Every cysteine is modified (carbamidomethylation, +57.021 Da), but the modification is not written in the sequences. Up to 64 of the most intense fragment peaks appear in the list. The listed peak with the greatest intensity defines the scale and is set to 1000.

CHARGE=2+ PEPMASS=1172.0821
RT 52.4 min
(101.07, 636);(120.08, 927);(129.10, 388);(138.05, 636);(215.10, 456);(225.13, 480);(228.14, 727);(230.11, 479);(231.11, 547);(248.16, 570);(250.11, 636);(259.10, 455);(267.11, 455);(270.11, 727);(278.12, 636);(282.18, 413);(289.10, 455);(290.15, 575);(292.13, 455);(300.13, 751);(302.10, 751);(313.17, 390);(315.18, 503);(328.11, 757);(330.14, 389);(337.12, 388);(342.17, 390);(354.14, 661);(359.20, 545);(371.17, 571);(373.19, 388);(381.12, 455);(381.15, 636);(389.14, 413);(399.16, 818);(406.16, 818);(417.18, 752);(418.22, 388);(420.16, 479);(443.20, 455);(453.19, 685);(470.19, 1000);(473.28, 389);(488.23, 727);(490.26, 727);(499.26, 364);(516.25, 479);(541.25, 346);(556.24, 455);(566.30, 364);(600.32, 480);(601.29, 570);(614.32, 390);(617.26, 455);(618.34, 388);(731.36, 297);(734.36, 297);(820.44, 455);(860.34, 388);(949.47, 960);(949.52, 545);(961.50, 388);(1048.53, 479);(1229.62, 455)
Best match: EESAAFVGVNYQVSMIQNQTK - very likely, 90%
PTMs: none
Molecular formula: C101H159N27O35S
Intensity explained: 37%
Bonds covered: 8 of 20
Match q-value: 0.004
Residues the ladder does not order: S3-A4, A5-V7, G8-Q12, S14-I16, N18-Q19, T20-K21
Peak labels: 470.19: b5-H2O | 949.47: y8 | 120.08: F immonium | 399.16: b4-H2O | 328.11: b3-H2O | 417.18: b4 | 490.26: y4 | 101.07: Q immonium | 290.15: internal AAF | 371.17: internal QNQ | 248.16: y2 | 601.29: y5-NH3 | 231.11: a2 | 359.20: y3-NH3 | 600.32: y5-H2O | 1048.53: y9 | 259.10: b2 | 617.26: b6-H2O | 129.10: y1-H2O | 618.34: y5 | 734.36: b7

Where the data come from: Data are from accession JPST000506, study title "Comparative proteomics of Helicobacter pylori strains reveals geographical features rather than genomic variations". Sample conditions: organism: Helicobacter pylori. Proteolytic enzyme: trypsin.